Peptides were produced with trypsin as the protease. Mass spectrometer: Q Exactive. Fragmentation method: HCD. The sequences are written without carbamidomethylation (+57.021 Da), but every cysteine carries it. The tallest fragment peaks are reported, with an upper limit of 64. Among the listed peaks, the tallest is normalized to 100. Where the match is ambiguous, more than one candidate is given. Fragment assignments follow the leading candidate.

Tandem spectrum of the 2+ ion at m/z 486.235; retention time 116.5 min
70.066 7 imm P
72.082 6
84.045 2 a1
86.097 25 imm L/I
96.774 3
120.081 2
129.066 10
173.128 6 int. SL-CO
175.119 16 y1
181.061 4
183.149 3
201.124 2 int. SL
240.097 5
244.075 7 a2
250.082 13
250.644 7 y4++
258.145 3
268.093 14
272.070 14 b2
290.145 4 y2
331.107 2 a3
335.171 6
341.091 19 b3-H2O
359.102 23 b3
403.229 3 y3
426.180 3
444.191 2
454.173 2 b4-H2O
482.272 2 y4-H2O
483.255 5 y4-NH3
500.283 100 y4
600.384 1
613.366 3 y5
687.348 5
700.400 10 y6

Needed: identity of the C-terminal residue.
R, arginine.

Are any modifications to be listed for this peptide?
Yes. To be listed: cyclisation to pyroglutamate on the N-terminus.

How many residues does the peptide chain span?
The peptide has 8 residues.

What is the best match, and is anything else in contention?
(-17.03)-QCSLPLDR
Assignment confidence: very strong
Also possible: -

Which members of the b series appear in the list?
b2 and b3.